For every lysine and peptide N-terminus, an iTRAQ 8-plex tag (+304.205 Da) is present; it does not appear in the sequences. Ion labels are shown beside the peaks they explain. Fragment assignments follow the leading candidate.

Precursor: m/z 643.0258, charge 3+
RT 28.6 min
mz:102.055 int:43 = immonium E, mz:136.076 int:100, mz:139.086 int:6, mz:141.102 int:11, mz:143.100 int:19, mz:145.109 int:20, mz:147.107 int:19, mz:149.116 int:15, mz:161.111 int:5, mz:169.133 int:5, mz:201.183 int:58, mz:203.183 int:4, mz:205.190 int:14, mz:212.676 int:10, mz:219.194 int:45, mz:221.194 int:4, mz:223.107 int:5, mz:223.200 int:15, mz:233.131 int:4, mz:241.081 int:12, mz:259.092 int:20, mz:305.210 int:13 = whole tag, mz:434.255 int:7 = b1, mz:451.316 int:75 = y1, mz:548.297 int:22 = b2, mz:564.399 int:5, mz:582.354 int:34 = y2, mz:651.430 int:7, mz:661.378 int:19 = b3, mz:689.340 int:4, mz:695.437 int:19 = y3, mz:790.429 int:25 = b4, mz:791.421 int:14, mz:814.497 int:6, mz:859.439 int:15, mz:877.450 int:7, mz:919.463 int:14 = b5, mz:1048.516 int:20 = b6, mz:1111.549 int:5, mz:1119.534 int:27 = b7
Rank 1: ENLEEEAILMK, probability 0.99
Modifications: only the fixed ones | Calculated monoisotopic mass: 1926.0593 Da | Backbone bonds with an ion: 10 of 10 | Protein match: NADH dehydrogenase [ubiquinone] 1 alpha subcomplex subunit 13 (A0A3Q1F6X1) | Position in protein: 89-99 | Protein's organism: Acanthochromis polyacanthus | Neutral mass: 1926.056 Da | Residues whose order the peaks leave open: none

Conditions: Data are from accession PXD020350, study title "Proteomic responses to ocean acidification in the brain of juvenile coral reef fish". The analysed material came from Acanthochromis polyacanthus. The sample: material: whole brain; time: juvenile, 5 weeks old; extract: protein, tryptic peptides, SCX fractionated; mixed channels: control and elevated CO2 (short-term, long-term, inter-generational) for sensitive and tolerant parental phenotypes. Cleaved with trypsin. Analysis was carried out on Q Exactive HF.